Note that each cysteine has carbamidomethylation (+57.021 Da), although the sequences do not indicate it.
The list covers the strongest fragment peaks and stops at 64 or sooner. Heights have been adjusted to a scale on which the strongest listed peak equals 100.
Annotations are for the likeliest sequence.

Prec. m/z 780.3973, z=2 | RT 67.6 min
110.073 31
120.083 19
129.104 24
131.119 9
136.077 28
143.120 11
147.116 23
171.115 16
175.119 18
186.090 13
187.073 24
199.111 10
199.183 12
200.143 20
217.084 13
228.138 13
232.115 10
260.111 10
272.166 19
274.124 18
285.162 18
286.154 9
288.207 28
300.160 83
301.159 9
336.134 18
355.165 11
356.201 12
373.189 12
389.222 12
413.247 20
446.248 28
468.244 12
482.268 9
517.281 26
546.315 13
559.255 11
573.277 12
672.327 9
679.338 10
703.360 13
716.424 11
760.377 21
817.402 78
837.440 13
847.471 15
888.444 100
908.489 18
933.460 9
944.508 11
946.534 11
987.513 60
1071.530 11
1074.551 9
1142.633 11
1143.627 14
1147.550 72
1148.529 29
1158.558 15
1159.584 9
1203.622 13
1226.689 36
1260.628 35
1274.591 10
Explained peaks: 147.116 = y1+ +K, 389.222 = y4+ +GNA, 446.248 = y5+ +G, 517.281 = y6+ +A, 703.360 = y7+ +W, 760.377 = y8+ +G, 817.402 = y9+ +G, 888.444 = y10+ +A, 987.513 = y11+ +V, 1147.550 = y12+ +C, 1260.628 = y13+ +L, 187.073 = b2+ +DA, 300.160 = b3+ +I, 413.247 = b4+ +L, 573.277 = b5+ +C, 129.104 = y1-H2O+, 200.143 = y2-H2O+, 272.166 = a3+, 143.120 = int. VA-CO, 171.115 = int. VA, 186.090 = int. NA, 228.138 = int. VAG, 232.115 = int. CV-CO, 260.111 = int. CV, 274.124 = int. LC
Sequences that fit:
- DAILCVAGGWAGGNAK - secure, 99%
Modified residues: only the fixed ones | Calculated monoisotopic mass: 1558.7562 Da | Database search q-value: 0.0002 | From protein: Dihydropteridine reductase (QDPR, P09417) | Protein positions: 81-96 | Taxon: Homo sapiens | Residues the ladder does not order: D1-A2, G13-A15

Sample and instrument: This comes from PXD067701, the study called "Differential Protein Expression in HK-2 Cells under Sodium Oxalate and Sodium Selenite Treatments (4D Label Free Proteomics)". The sample is from Homo sapiens. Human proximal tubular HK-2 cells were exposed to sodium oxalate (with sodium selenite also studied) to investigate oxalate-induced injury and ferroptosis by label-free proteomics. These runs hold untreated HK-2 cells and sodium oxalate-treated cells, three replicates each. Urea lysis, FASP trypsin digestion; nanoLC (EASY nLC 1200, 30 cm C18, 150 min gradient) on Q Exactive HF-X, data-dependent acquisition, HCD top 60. Recorded for this sample: strain: HK-2; material: cells. Proteolysis: trypsin. Peptides were fragmented with HCD.